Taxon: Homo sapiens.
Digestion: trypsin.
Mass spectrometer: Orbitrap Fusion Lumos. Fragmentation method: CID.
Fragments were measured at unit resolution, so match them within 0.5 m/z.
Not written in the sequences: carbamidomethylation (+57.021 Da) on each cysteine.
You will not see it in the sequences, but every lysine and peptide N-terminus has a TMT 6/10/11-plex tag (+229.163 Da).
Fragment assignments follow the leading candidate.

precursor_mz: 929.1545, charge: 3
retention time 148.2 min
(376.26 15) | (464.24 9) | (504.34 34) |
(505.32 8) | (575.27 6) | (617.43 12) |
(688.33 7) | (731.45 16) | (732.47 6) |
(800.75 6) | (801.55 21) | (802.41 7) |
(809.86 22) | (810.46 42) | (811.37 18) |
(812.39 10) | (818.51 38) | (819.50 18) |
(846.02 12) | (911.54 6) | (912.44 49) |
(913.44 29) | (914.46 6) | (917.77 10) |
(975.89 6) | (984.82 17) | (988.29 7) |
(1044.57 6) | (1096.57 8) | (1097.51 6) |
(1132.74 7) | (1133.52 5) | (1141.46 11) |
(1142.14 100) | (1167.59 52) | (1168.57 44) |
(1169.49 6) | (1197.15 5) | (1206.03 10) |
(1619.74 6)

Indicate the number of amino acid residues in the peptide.
It contains 21 residues.

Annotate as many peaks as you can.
{"376.26": "y1+ +K", "504.34": "y2+ +Q", "617.43": "y3+ +I", "731.45": "y4+ +N", "818.51": "y5+ +S", "1044.57": "y7+ +LL", "688.33": "y10++ +DTN", "809.86": "y12++ +PM[Oxidation]", "988.29": "y16++", "464.24": "b2+ +YA", "912.44": "b6+", "1096.57": "b8+ +PS", "1167.59": "b9+ +A", "984.82": "b16++", "1141.46": "b19++ +SNI", "1206.03": "b20++ +Q", "1132.74": "b19-H2O++", "505.32": "y2+ iso1", "732.47": "y4+ iso1", "819.50": "y5+ iso1", "913.44": "b6+ iso1", "1097.51": "b8+ iso1", "1168.57": "b9+ iso1"}

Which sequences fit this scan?
YAPSYTPSAPM[Oxidation]DTNLLSNIQK
Confidence in the match: 99%

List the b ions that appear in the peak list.
b2, b6, b8, b9, b16, b19 and b20.